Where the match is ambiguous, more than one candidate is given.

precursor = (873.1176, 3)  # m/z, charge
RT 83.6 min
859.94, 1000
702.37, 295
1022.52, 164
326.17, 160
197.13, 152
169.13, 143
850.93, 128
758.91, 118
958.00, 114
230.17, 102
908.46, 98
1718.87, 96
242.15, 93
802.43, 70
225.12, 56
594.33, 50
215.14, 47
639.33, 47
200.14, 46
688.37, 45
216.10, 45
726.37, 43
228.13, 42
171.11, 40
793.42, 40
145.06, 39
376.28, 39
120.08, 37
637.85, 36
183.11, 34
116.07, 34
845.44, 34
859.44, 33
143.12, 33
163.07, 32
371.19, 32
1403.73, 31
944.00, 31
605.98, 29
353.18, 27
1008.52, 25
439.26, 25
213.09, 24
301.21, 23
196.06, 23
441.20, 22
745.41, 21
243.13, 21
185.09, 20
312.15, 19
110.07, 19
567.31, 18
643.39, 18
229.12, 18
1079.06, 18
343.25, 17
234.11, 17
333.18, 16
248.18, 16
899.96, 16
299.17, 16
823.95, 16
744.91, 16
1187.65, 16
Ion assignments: y2 at 163.07, y3 at 234.11, y4 at 333.18, y8 at 802.43, b1 at 301.21, b3 at 643.39, b8 at 1187.65, b8(2+) at 594.33, b9(2+) at 637.85, b10 at 1403.73, b10(2+) at 702.37, b11(2+) at 758.91, b13 at 1718.87, b13(2+) at 859.94, b14(2+) at 908.46, b15(2+) at 958.00, b16(2+) at 1022.52, b17(2+) at 1079.06, y2-H2O at 145.06, y3-H2O at 216.10, b12-H2O(2+) at 793.42, b13-H2O(2+) at 850.93, b14-NH3(2+) at 899.96, int. VA-CO at 143.12, int. PV-CO at 169.13, int. VA at 171.11, int. DP-CO at 185.09, int. PV at 197.13, int. QV-CO at 200.14, int. DP at 213.09, int. EL-CO at 215.14, int. EL-H2O at 225.12, int. QV at 228.13, int. VE at 229.12, int. LQ at 242.15, int. EL at 243.13, int. QVA at 299.17, int. DPV at 312.15, int. PVE at 326.17, int. ELQ-H2O at 353.18, int. ELQ at 371.19, int. PVEL at 439.26, int. DPVE at 441.20, int. PVELQ at 567.31, imm(F) at 120.08, tag ion at 230.17
Peptide candidates:
- [+229.1629]-AWRPTAFQSELSDPVELQVAGS [very strong, 99%]
Elemental formula: C114[13C]4H182N29[15N]O37 | Error: -2.9 ppm | Bonds covered: 14 of 21 | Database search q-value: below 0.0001 | Protein: Alpha-1-B glycoprotein (A1BG, F6VJR6) | Organism: Equus caballus | Observed mass: 2616.331 Da

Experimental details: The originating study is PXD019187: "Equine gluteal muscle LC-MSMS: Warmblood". Origin (species): Equus caballus. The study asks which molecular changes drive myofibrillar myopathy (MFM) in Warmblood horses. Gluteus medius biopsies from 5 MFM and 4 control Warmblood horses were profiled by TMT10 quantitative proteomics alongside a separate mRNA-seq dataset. Experimental condition: strain: Warmblood; material: gluteus medius muscle; mixed groups: myofibrillar myopathy and control horses in one TMT10 set; extract: RIPA buffer protein extract, tryptic peptides. The protease here was trypsin. Which instrument? Q Exactive HF.